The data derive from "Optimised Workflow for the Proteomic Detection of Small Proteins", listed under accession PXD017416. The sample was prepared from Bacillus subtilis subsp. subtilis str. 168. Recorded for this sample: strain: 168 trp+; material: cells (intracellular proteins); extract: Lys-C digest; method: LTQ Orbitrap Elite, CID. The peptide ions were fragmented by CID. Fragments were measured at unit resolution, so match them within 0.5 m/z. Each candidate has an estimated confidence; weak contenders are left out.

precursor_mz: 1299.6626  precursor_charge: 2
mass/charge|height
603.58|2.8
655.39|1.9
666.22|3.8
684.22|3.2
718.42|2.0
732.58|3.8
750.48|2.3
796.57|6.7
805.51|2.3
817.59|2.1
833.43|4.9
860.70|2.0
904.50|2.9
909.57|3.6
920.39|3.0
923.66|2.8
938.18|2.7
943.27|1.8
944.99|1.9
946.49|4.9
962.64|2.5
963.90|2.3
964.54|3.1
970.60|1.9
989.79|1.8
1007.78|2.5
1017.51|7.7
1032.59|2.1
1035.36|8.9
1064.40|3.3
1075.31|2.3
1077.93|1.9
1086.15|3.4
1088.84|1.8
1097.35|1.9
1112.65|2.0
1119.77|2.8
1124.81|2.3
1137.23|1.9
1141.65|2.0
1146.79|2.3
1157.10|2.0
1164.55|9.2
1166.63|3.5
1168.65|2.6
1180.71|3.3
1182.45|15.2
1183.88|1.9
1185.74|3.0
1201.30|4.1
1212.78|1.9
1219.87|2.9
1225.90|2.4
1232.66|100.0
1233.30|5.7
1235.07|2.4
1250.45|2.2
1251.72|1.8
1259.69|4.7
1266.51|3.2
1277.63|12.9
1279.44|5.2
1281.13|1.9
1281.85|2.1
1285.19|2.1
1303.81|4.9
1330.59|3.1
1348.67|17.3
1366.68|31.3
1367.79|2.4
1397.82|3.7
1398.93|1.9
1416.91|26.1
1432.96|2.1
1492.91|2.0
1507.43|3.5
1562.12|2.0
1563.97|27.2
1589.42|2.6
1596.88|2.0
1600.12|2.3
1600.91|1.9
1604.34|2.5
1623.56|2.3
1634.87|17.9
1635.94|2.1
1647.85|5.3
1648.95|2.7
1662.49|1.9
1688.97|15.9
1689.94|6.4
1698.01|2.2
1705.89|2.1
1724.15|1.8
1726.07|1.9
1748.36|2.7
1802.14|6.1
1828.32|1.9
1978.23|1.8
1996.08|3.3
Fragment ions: 603.58 y5+; 732.58 y6+; 750.48 b7+; 833.43 b8-H2O+; 860.70 y7+; 946.49 b9-H2O+; 964.54 b9+; 1017.51 b10-H2O+; 1035.36 b10+; 1164.55 b11-H2O+; 1168.65 y21++; 1182.45 b11+; 1232.66 y10+; 1277.63 b12-H2O+; 1303.81 y11+; 1348.67 b13-H2O+; 1366.68 b13+; 1367.79 b13+ isotope; 1416.91 y12+; 1563.97 y13+; 1634.87 y14+; 1635.94 y14+ isotope; 1996.08 b18+
Match: DFASAEETLAFLAPFQQEPLFVK [99%]
PTMs: none | Elemental formula: C123H180N26O36 | Monoisotopic mass: 2597.3054 Da | Matched intensity: 58% | Bond coverage: 10 of 22 | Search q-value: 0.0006 | Taxon: Bacillus subtilis | Observed mass: 2597.311 Da | Peptide ends: one end was not made by the enzyme | Residues the ladder does not order: D1-F2, A3-E7, T8-L9, P14-Q16, P19-K23